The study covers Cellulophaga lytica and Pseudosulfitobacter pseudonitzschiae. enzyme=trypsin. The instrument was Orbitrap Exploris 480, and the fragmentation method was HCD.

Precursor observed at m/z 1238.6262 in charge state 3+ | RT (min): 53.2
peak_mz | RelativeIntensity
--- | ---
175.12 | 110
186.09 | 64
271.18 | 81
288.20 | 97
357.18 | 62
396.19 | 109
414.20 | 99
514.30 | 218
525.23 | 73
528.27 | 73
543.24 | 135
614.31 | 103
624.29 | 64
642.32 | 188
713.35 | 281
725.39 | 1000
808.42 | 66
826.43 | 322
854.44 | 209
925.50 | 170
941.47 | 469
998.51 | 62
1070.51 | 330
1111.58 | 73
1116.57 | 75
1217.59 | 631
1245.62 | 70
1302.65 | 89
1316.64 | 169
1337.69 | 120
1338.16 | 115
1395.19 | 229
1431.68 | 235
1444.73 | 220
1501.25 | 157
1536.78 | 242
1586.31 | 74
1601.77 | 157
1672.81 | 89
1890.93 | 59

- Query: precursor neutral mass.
  Result 3712.857 Da; calc: (m/z − 1.00728) × 3.

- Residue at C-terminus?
  It is arginine (R).

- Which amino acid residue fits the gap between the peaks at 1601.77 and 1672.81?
  For a gap of 71.04, the match is alanine (A), with residue mass 71.04.

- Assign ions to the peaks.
  175.12 [y1]; 288.20 [y2]; 514.30 [y4]; 725.39 [y6]; 854.44 [y7]; 941.47 [y8]; 1070.51 [y9]; 1217.59 [y10]; 1316.64 [y11]; 1431.68 [y12]; 1601.77 [y14]; 1672.81 [y15]; 1890.93 [y17]; 1116.57 [y20++]; 1245.62 [y22++]; 1337.69 [y24++]; 1395.19 [y25++]; 1444.73 [y26++]; 1501.25 [y27++]; 1536.78 [y28++]; 1586.31 [y29++]; 186.09 [b3]; 414.20 [b5]; 543.24 [b6]; 642.32 [b7]; 713.35 [b8]; 826.43 [b9]; 925.50 [b10]; 1111.58 [b12]; 271.18 [y2-NH3]; 396.19 [b5-H2O]; 525.23 [b6-H2O]; 624.29 [b7-H2O]; 808.42 [b9-H2O]; 357.18 [int GALD]

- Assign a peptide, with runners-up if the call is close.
  GGALDEVALVDALEENKVAFAGLDVFESEPNPEIR
Conf.: 99%
Not ruled out: none